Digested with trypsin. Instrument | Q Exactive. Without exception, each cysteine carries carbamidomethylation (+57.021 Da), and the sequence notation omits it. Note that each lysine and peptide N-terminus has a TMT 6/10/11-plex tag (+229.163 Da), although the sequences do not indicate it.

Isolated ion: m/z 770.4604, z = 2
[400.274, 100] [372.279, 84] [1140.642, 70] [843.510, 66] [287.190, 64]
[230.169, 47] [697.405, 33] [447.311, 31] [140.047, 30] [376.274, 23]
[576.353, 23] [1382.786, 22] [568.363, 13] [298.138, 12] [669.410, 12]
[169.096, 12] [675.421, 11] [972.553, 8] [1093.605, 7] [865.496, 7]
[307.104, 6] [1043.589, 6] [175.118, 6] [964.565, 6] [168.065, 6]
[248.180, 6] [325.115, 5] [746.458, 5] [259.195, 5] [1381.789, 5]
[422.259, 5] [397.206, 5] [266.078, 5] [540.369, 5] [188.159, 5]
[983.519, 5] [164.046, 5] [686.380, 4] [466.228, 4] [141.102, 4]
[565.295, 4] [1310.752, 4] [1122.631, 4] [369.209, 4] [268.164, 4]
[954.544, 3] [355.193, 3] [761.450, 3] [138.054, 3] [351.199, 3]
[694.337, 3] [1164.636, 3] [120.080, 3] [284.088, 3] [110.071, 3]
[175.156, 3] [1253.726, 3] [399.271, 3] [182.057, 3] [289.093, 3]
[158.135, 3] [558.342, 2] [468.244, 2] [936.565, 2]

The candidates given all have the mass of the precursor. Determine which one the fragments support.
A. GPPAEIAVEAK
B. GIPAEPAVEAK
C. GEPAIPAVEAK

Option: B; peptide: GIPAEPAVEAK. b and y ions matched to peaks: 11 for A, 19 for B and 14 for C.

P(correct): 0.99
Interpreted peaks:
141.102	internal PA-CO
169.096	internal PA
230.169	cleaved tag
259.195	a1
268.164	internal PAV
287.190	b1
298.138	internal PAE
372.279	a2
376.274	y1
397.206	internal EPAV
400.274	b2
422.259	y6^2
447.311	y2
466.228	internal PAEPA
468.244	internal PAVEA
540.369	a4
558.342	y3-H2O
565.295	internal PAEPAV
568.363	b4
576.353	y3
669.410	a5
675.421	y4
697.405	b5
746.458	y5
761.450	prec-H2O^2
843.510	y6
865.496	b7
936.565	a8
954.544	y7-H2O
964.565	b8
972.553	y7
1043.589	y8
1093.605	b9
1122.631	y9-H2O
1140.642	y9
1164.636	b10
1253.726	y10